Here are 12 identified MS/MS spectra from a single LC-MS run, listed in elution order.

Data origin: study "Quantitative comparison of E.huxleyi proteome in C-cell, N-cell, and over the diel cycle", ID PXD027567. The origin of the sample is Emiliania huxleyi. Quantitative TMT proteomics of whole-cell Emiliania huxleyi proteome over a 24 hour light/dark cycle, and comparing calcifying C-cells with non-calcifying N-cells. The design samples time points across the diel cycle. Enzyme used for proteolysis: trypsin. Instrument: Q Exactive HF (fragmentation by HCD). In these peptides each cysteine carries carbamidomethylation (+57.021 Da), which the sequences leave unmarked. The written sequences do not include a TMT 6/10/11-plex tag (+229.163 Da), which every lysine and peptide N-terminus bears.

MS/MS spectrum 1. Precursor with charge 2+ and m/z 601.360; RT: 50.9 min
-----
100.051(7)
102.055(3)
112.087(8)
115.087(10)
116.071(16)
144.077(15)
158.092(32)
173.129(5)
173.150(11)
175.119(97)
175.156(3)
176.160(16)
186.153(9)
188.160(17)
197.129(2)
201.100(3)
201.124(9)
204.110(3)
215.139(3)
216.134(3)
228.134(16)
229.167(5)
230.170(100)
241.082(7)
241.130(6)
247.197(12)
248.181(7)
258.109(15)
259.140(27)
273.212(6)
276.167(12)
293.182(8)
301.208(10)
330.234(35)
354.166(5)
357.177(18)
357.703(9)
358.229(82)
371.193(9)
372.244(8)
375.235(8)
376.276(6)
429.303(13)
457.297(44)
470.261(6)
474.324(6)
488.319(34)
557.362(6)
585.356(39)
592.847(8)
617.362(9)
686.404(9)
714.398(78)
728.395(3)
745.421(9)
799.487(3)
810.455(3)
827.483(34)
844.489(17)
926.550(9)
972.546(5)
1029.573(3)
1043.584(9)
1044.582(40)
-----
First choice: QVQEIVTR - very high, 99%
Theoretical neutral mass: 1200.7029 Da
Assigned peaks: 102.055: imm. E | 112.087: imm. R-NH3 | 158.092: y1-NH3 | 173.129: internal VT-CO | 175.119: y1 | 201.124: internal VT | 228.134: internal VQ | 230.170: cleaved tag | 258.109: internal QE | 259.140: y2-NH3 | 276.167: y2 | 330.234: a1 | 357.177: internal VQE | 358.229: b1 | 371.193: internal QEI | 375.235: y3 | 429.303: a2 | 457.297: b2 | 470.261: internal VQEI | 488.319: y4 | 557.362: a3 | 585.356: b3 | 592.847: prec-NH3++ | 617.362: y5 | 686.404: a4 | 714.398: b4 | 728.395: y6-NH3 | 745.421: y6 | 799.487: a5 | 810.455: b5-NH3 | 827.483: b5 | 844.489: y7 | 926.550: b6

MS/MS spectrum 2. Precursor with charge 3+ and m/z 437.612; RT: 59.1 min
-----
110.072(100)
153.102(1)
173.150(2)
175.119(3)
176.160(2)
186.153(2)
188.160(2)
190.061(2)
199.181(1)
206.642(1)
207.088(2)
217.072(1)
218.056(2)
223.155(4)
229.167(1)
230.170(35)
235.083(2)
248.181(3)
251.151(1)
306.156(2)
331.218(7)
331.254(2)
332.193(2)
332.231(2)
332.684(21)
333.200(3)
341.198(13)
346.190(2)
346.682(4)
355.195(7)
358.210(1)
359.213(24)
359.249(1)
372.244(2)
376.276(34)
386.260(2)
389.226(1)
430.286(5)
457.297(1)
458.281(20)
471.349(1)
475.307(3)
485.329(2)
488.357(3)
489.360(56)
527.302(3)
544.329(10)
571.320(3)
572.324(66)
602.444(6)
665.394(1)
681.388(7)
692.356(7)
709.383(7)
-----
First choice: EVNHILK - very high, 99%
Theoretical neutral mass: 1309.8124 Da
Assigned peaks: 110.072: imm. H | 223.155: internal HI-CO | 230.170: cleaved tag | 251.151: internal HI | 331.218: a1 | 346.190: b4-H2O++ | 346.682: b4-NH3++ | 355.195: b4++ | 359.213: b1 | 359.249: y1-NH3 | 376.276: y1 | 430.286: a2 | 458.281: b2 | 471.349: y2-H2O | 489.360: y2 | 544.329: a3 | 572.324: b3 | 602.444: y3 | 681.388: a4 | 692.356: b4-NH3 | 709.383: b4

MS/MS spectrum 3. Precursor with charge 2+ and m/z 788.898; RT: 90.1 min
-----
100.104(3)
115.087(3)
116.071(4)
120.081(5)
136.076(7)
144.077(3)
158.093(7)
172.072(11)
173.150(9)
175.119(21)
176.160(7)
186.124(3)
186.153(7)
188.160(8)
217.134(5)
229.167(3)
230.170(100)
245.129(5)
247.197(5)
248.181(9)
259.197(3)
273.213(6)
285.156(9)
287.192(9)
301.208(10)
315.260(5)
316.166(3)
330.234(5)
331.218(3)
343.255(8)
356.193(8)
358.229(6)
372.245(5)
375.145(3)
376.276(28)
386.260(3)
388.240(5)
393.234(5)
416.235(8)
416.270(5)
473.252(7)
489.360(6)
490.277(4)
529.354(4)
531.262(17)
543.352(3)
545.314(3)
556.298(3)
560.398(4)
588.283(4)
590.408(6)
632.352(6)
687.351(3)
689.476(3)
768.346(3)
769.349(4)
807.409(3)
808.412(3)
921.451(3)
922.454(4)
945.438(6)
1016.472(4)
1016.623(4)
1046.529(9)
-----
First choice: GEDGVEEAAPFAR - very high, 99%
Theoretical neutral mass: 1575.7732 Da
Assigned peaks: 120.081: imm. F | 158.093: y1-NH3 | 175.119: y1 | 230.170: cleaved tag | 259.197: a1 | 287.192: b1 | 316.166: internal APF | 388.240: a2 | 416.235: b2 | 473.252: y4-NH3 | 490.277: y4 | 531.262: b3 | 588.283: b4 | 632.352: y6 | 687.351: b5 | 945.438: b7 | 1016.472: b8 | 1046.529: y10

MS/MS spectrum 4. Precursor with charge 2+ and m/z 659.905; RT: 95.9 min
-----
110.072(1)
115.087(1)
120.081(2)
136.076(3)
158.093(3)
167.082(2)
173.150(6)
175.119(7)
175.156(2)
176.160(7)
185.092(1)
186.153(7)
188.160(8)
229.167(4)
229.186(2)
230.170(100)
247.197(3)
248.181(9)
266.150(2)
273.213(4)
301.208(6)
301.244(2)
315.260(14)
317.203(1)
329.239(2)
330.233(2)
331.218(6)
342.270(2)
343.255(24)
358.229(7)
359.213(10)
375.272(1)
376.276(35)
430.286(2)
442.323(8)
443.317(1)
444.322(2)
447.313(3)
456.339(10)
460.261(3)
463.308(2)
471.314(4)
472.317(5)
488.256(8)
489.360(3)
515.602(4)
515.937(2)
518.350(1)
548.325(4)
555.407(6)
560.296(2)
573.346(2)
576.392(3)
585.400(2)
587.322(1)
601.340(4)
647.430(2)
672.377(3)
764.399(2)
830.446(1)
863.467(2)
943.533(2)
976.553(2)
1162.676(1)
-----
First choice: EEIAASIK - very high, 99%
Theoretical neutral mass: 1317.7910 Da
Assigned peaks: 230.170: cleaved tag | 331.218: a1 | 359.213: b1 | 376.276: y1 | 460.261: a2 | 488.256: b2 | 489.360: y2 | 573.346: a3 | 576.392: y3 | 601.340: b3 | 647.430: y4 | 672.377: b4 | 830.446: b6 | 943.533: b7

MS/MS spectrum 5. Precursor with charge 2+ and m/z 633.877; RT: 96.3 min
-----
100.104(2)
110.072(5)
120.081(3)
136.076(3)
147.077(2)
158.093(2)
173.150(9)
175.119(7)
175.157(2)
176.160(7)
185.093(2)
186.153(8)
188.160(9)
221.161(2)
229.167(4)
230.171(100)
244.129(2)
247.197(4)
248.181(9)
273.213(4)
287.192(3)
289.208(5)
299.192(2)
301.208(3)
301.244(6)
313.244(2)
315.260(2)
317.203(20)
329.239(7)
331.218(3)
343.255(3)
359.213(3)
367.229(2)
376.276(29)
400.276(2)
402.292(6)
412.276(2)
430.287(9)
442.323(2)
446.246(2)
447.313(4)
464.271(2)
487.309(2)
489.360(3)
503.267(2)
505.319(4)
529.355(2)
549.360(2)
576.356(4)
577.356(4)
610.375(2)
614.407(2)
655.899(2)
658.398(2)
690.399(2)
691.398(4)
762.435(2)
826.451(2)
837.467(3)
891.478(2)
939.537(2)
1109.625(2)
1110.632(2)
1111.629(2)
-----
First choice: SIFNAEK - very high, 99%
Theoretical neutral mass: 1265.7385 Da
Assigned peaks: 120.081: imm. F | 230.171: cleaved tag | 289.208: a1 | 317.203: b1 | 376.276: y1 | 402.292: a2 | 412.276: b2-H2O | 430.287: b2 | 487.309: y2-H2O | 505.319: y2 | 549.360: a3 | 576.356: y3 | 577.356: b3 | 690.399: y4 | 691.398: b4 | 762.435: b5 | 837.467: y5 | 891.478: b6

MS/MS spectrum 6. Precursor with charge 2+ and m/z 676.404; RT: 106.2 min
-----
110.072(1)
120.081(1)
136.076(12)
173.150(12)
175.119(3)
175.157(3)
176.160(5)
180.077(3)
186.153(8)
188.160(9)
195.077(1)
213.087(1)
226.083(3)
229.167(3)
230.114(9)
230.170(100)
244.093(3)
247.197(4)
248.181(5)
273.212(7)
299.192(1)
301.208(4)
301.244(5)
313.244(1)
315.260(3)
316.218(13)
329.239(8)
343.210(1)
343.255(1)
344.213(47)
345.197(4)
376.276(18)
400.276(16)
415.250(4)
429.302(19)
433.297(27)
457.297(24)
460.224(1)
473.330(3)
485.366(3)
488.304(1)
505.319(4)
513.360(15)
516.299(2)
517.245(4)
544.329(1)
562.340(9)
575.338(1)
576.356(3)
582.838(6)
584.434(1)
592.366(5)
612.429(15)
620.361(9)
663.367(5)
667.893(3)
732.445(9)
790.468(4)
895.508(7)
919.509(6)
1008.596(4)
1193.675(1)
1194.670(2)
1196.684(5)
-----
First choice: ANTFLAEK - high, 90%
Theoretical neutral mass: 1350.7913 Da
Assigned peaks: 120.081: imm. F | 230.170: cleaved tag | 273.212: a1 | 301.208: b1 | 376.276: y1 | 415.250: b2 | 488.304: a3 | 505.319: y2 | 516.299: b3 | 576.356: y3 | 663.367: b4 | 667.893: prec-NH3++

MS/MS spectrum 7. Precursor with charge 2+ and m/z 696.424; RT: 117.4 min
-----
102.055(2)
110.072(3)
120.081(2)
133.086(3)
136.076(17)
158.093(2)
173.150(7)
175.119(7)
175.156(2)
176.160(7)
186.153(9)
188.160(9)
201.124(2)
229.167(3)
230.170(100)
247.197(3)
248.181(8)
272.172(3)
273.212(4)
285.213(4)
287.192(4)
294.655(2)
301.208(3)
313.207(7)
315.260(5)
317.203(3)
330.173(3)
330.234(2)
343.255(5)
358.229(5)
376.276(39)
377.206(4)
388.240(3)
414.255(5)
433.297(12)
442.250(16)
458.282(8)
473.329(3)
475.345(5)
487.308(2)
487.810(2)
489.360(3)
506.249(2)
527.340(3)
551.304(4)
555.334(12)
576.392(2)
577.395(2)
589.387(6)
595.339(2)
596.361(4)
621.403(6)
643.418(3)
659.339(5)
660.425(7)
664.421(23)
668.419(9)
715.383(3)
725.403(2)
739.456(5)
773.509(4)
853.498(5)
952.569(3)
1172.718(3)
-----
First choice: M(ox)ELLANVK - high, 90%
Theoretical neutral mass: 1390.8260 Da
Assigned peaks: 102.055: imm. E | 230.170: cleaved tag | 376.276: y1 | 377.206: b1 | 442.250: b2-CH4SO | 475.345: y2 | 506.249: b2 | 555.334: b3-CH4SO | 589.387: y3 | 660.425: y4 | 664.421: prec-CH4SO++ | 668.419: b4-CH4SO | 739.456: b5-CH4SO | 773.509: y5 | 853.498: b6-CH4SO | 952.569: b7-CH4SO

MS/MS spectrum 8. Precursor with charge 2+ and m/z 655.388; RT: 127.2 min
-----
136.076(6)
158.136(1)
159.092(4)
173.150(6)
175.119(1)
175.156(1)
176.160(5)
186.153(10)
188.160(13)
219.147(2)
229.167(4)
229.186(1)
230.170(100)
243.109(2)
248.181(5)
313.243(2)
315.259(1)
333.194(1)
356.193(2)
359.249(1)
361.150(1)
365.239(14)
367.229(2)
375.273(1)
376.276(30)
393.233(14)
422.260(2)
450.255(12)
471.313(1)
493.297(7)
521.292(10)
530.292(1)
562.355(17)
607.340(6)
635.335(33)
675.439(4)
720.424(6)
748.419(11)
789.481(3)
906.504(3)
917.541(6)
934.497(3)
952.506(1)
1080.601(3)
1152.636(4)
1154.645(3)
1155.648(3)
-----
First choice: YGANLWK - very high, 99%
Theoretical neutral mass: 1308.7596 Da
Assigned peaks: 136.076: imm. Y | 159.092: imm. W | 230.170: cleaved tag | 243.109: internal GAN | 356.193: internal GANL | 359.249: y1-NH3 | 365.239: a1 | 376.276: y1 | 393.233: b1 | 422.260: a2 | 450.255: b2 | 493.297: a3 | 521.292: b3 | 562.355: y2 | 607.340: a4 | 635.335: b4 | 675.439: y3 | 720.424: a5 | 748.419: b5 | 789.481: y4 | 906.504: a6 | 917.541: y6 | 934.497: b6

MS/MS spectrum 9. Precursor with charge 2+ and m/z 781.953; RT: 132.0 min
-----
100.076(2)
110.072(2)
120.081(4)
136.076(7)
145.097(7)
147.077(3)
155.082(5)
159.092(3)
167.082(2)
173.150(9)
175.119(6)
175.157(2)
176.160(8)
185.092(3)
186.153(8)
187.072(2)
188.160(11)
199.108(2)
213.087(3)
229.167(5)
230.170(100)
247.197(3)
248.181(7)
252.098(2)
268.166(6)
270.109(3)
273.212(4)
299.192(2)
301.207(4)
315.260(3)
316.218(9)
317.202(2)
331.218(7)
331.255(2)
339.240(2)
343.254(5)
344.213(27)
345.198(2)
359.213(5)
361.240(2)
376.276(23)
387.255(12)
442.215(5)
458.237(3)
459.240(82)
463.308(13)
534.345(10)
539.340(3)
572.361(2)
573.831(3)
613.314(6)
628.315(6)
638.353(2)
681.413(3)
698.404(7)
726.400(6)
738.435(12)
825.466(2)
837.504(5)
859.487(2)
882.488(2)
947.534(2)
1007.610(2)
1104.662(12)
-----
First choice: NDPGLVGFASK - very high, 99%
Theoretical neutral mass: 1561.8870 Da
Assigned peaks: 120.081: imm. F | 155.082: internal PG | 185.092: internal DP-CO | 213.087: internal DP | 230.170: cleaved tag | 268.166: internal PGL | 270.109: internal DPG | 316.218: a1 | 344.213: b1 | 376.276: y1 | 442.215: b2-NH3 | 459.240: b2 | 463.308: y2 | 534.345: y3 | 613.314: b4 | 681.413: y4 | 698.404: a5 | 726.400: b5 | 738.435: y5 | 825.466: b6 | 837.504: y6 | 882.488: b7 | 1007.610: y8 | 1104.662: y9

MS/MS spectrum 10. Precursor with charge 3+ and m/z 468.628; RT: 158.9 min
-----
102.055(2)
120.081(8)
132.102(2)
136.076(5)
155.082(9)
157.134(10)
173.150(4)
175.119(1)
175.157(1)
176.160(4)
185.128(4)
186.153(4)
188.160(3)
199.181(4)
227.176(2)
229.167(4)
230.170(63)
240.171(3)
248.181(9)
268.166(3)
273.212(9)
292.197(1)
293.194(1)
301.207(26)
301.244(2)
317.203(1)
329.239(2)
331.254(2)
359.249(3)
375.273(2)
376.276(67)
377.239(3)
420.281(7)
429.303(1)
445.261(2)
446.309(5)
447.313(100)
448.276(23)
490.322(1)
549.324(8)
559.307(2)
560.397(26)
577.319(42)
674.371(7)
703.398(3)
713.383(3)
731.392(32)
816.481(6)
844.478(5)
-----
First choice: AFEPGLLAK - very high, 99%
Theoretical neutral mass: 1402.8590 Da
Assigned peaks: 102.055: imm. E | 120.081: imm. F | 155.082: internal PG | 157.134: internal LA-CO | 185.128: internal LA | 199.181: internal LL-CO | 227.176: internal LL | 230.170: cleaved tag | 268.166: internal PGL | 273.212: a1 | 301.207: b1 | 359.249: y1-NH3 | 376.276: y1 | 420.281: a2 | 429.303: y2-H2O | 447.313: y2 | 448.276: b2 | 549.324: a3 | 559.307: b3-H2O | 560.397: y3 | 577.319: b3 | 674.371: b4 | 703.398: a5 | 713.383: b5-H2O | 731.392: b5 | 816.481: a6 | 844.478: b6

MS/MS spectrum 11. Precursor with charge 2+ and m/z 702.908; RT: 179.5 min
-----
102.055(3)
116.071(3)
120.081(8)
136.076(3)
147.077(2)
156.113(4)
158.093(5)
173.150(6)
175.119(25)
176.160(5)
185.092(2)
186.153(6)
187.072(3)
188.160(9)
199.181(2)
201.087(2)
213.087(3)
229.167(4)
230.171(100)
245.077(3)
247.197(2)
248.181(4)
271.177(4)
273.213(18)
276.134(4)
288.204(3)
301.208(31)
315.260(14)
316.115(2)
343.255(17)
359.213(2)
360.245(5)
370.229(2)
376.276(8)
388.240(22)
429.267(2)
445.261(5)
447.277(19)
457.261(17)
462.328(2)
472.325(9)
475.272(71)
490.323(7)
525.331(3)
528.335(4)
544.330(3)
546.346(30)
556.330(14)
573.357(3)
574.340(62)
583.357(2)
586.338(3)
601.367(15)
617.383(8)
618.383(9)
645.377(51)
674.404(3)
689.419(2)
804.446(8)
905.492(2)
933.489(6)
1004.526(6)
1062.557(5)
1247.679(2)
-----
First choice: LFQADEALLR - very high, 99%
Theoretical neutral mass: 1403.7976 Da
Assigned peaks: 102.055: imm. E | 120.081: imm. F | 158.093: y1-NH3 | 175.119: y1 | 230.171: cleaved tag | 271.177: y2-NH3 | 288.204: y2 | 315.260: a1 | 316.115: internal ADE | 343.255: b1 | 462.328: a2 | 472.325: y4 | 490.323: b2 | 583.357: y5-H2O | 601.367: y5 | 618.383: b3 | 689.419: b4 | 804.446: b5 | 905.492: a6 | 933.489: b6 | 1004.526: b7 | 1062.557: y9

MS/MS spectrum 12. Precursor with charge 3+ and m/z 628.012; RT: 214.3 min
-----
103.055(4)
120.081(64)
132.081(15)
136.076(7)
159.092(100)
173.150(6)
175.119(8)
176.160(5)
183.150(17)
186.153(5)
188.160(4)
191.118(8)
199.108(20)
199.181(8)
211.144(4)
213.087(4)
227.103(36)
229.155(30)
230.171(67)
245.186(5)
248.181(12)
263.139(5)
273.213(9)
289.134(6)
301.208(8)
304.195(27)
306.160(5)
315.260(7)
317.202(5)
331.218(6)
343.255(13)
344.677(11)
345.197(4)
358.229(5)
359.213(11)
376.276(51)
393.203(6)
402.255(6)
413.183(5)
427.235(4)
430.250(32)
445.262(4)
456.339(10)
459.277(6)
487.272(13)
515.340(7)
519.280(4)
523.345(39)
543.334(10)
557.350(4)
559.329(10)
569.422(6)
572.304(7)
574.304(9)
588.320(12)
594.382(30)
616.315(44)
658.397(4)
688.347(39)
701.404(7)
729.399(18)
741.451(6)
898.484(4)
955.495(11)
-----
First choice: AGEEIPEWFAFK - very high, 99%
Theoretical neutral mass: 1881.0078 Da
Assigned peaks: 120.081: imm. F | 159.092: imm. W | 183.150: internal IP-CO | 199.108: internal PE-CO | 211.144: internal IP | 227.103: internal PE | 230.171: cleaved tag | 273.213: a1 | 301.208: b1 | 358.229: b2 | 376.276: y1 | 413.183: internal PEW | 459.277: a3 | 487.272: b3 | 523.345: y2 | 588.320: a4 | 594.382: y3 | 616.315: b4 | 701.404: a5 | 729.399: b5 | 741.451: y4 | 955.495: b7